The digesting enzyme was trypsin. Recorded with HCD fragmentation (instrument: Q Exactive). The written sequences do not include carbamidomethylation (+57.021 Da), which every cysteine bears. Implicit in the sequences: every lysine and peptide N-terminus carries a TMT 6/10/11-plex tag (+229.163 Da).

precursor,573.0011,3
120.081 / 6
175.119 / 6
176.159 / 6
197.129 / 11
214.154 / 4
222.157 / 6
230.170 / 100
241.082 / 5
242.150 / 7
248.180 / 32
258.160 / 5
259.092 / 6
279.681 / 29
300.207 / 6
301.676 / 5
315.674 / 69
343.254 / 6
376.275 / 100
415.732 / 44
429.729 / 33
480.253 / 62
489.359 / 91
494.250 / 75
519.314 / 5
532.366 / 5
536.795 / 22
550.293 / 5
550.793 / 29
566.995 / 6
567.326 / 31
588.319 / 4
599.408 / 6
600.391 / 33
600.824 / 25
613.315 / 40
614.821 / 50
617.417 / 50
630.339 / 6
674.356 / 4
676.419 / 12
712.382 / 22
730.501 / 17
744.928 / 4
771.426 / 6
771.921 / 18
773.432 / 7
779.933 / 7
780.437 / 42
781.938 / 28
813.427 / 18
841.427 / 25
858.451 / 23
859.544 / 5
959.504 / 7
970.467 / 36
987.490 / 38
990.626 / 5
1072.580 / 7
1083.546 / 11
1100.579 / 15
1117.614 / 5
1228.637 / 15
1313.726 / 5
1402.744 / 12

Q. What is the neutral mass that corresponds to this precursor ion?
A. 1715.981 Da, the result of (m/z minus 1.00728) times 3.

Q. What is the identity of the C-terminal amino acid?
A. The residue is lysine (K).

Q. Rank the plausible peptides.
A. ERDVEELQLK
Certainty: 95%
Runners-up: none close

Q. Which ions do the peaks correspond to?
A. {"y1": 376.275, "y2": 489.359, "y3": 617.417, "y4": 730.501, "y5": 859.544, "b2++": 258.160, "b3": 630.339, "b3++": 315.674, "b5": 858.451, "b5++": 429.729, "b6": 987.490, "b6++": 494.250, "b7": 1100.579, "b7++": 550.793, "b8": 1228.637, "b8++": 614.821, "y3-H2O": 599.408, "y3-NH3": 600.391, "b3-NH3": 613.315, "b4-NH3": 712.382, "b5-NH3": 841.427, "b6-NH3": 970.467, "b7-NH3": 1083.546, "a6": 959.504, "a7": 1072.580, "p-H2O+++": 566.995, "p-NH3+++": 567.326, "internal LQ-CO": 214.154, "internal EE-H2O": 241.082, "internal LQ": 242.150, "internal EE": 259.092, "whole tag": 230.170}